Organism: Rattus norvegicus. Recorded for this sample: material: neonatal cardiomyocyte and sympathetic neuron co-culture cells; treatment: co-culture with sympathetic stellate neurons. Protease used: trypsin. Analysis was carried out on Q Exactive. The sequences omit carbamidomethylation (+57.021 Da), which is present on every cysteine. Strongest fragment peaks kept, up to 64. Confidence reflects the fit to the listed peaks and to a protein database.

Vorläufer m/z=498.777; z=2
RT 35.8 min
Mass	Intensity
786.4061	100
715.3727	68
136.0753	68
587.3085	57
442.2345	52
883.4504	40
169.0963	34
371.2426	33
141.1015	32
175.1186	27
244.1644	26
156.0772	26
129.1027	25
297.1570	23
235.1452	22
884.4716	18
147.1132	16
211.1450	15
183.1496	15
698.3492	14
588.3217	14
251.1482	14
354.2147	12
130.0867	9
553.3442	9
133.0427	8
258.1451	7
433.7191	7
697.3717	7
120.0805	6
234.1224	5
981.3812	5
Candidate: IPAQSEPVR
Conf.: confident
Modifications: none
Chemical formula: C43H73N13O14
Calculated monoisotopic mass: 995.5400 Da
Intensity explained: 66%
Backbone bonds with an ion: 6 of 8
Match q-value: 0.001
Stretches of unproven order: S5-E6, P7-V8
Peak identities: 786.4061 = y_7+; 715.3727 = y_6+; 587.3085 = y_5+; 442.2345 = y_8++; 883.4504 = y_8+; 169.0963 = internal PA; 371.2426 = y_3+; 141.1015 = internal PA-CO; 175.1186 = y_1+; 297.1570 = internal PAQ; 211.1450 = b_2+; 183.1496 = a_2+; 698.3492 = y_6-NH3+; 354.2147 = y_3-NH3+; 433.7191 = y_8-NH3++; 697.3717 = y_6-H2O+